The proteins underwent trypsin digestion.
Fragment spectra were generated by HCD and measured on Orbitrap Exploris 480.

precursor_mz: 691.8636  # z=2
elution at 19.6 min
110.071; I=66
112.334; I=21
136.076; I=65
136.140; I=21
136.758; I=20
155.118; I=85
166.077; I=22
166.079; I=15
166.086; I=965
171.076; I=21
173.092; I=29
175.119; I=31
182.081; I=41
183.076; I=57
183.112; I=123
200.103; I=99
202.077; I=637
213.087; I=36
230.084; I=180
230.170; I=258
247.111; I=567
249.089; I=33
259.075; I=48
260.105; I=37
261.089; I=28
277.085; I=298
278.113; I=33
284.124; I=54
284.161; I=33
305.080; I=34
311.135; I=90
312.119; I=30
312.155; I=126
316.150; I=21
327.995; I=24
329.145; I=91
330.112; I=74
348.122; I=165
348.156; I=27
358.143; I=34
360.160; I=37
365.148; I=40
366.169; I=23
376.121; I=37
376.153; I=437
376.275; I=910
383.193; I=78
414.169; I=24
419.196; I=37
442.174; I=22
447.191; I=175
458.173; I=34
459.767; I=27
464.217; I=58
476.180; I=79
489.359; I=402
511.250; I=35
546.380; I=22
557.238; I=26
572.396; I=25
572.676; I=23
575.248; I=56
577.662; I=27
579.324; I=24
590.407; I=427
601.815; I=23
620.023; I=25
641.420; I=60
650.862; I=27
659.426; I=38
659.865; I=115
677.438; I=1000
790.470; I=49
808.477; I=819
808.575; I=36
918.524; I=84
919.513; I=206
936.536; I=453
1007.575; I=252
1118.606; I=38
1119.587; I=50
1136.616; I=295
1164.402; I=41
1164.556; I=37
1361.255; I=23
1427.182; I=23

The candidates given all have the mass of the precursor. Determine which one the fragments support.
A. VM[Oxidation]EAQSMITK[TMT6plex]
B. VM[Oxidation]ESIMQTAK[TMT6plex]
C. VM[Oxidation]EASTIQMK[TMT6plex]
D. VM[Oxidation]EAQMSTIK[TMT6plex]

Pick D, VM[Oxidation]EAQMSTIK[TMT6plex]. Looking at matched b and y ions, we get 10 for A, 5 for B, 7 for C and 12 for D.

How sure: high
Annotation:
183.112 b2-CH4SO
200.103 AQ internal
230.170 whole tag
247.111 b2
249.089 M[Oxidation]E-CO internal
259.075 M[Oxidation]E-H2O internal
260.105 QM internal
277.085 M[Oxidation]E internal
311.135 EAQ-H2O internal
312.155 b3-CH4SO
329.145 EAQ internal
330.112 M[Oxidation]EA-H2O internal
348.122 M[Oxidation]EA internal
348.156 a3
358.143 b3-H2O
376.153 b3
376.275 y1
383.193 b4-CH4SO
419.196 a4
447.191 b4
459.767 y6-H2O++
476.180 M[Oxidation]EAQ internal
489.359 y2
511.250 b5-CH4SO
557.238 b5-H2O
572.396 y3-H2O
575.248 b5
590.407 y3
659.426 y4-H2O
659.865 precursor-CH4SO++
677.438 y4
790.470 y5-H2O
808.477 y5
918.524 y6-H2O
919.513 y6-NH3
936.536 y6
1007.575 y7
1118.606 y8-H2O
1119.587 y8-NH3
1136.616 y8